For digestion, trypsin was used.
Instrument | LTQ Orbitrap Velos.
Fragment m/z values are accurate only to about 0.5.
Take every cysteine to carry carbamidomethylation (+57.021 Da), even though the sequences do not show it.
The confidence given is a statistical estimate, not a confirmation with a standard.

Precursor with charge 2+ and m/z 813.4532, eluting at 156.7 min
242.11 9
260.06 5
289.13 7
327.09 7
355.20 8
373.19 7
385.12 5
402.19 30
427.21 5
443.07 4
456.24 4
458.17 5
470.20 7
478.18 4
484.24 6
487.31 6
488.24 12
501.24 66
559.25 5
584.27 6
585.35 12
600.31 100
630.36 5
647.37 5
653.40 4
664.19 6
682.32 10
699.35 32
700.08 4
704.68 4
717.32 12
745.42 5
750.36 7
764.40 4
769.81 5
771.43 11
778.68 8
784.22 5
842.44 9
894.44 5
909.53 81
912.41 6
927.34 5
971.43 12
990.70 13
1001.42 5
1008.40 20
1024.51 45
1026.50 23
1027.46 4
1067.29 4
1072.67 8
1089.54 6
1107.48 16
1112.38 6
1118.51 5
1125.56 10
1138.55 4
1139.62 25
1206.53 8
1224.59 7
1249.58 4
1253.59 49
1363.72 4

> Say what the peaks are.
289.13 -> y2 +NR; 402.19 -> y3 +L; 501.24 -> y4 +V; 600.31 -> y5 +V; 699.35 -> y6 +V; 909.53 -> y8 +PL; 1024.51 -> y9 +D; 1139.62 -> y10 +D; 1253.59 -> y11 +N; 260.06 -> b3 +TGT; 373.19 -> b4 +L; 487.31 -> b5 +N; 717.32 -> b7 +DD; 927.34 -> b9 +PL; 1026.50 -> b10 +V; 1125.56 -> b11 +V; 1224.59 -> b12 +V; 385.12 -> y3-NH3; 484.24 -> y4-NH3; 682.32 -> y6-NH3; 242.11 -> b3-H2O; 355.20 -> b4-H2O; 470.20 -> b5-NH3; 584.27 -> b6-H2O; 1008.40 -> b10-H2O; 1107.48 -> b11-H2O; 1206.53 -> b12-H2O; 1027.46 -> b10+i

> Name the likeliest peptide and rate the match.
TGTLNDDPLVVVLNR (prob. 0.99)

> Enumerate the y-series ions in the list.
y2, y3, y4, y5, y6, y8, y9, y10 and y11.

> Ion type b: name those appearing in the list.
b3, b4, b5, b7, b9, b10, b11 and b12.

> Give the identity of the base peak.
Peak at m/z 600.31, assigned y5: the last 5 residues (VVLNR), charge 1+.